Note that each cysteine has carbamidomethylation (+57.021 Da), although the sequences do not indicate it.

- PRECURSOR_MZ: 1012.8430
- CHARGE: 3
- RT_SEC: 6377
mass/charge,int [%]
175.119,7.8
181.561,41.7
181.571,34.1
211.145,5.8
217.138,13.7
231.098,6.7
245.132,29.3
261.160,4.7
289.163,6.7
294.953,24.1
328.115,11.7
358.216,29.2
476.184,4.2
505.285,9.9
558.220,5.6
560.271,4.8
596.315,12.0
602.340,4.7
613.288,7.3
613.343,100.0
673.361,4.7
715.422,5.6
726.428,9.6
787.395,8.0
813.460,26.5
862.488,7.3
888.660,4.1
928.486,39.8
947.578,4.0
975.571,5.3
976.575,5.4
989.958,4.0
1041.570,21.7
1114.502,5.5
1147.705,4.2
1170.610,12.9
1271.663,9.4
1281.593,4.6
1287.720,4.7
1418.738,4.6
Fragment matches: {"613.343": "y5", "928.486": "y8", "245.132": "b2", "358.216": "b3", "813.460": "y7", "1041.570": "y9", "217.138": "a2", "1170.610": "y10", "596.315": "y5-NH3", "328.115": "PDD internal", "505.285": "b4", "726.428": "y6", "1271.663": "y11", "175.119": "y1", "862.488": "b7", "289.163": "y2", "231.098": "TE internal", "211.145": "PL internal", "715.422": "b6", "976.575": "b8 isotope", "975.571": "b8", "261.160": "IF internal", "602.340": "b5", "673.361": "PLFISD internal", "1418.738": "y12", "947.578": "a8"}
Sequence: MLIFPLFISDNPDDFTEIDSLPNINR
Match confidence: 99%
Also possible: none found
Elemental formula: C138H210N32O43S
Error: +4.0 ppm
Bonds covered: 17 of 25
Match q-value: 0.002
From protein: Delta-aminolevulinic acid dehydratase (HEM2, P05373)
Residues: 40-65
Organism: Saccharomyces cerevisiae
Cleavage: one end was not made by the enzyme
Order taken from the database: M1-L2, S9-D14, P22-I24

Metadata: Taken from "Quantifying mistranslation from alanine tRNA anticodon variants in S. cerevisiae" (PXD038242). The sample under study is from Saccharomyces cerevisiae. The sample: material: cells; medium: medium lacking leucine and uracil. Enzyme used for proteolysis: trypsin. Precursors were fragmented using HCD; instrument: Orbitrap Eclipse.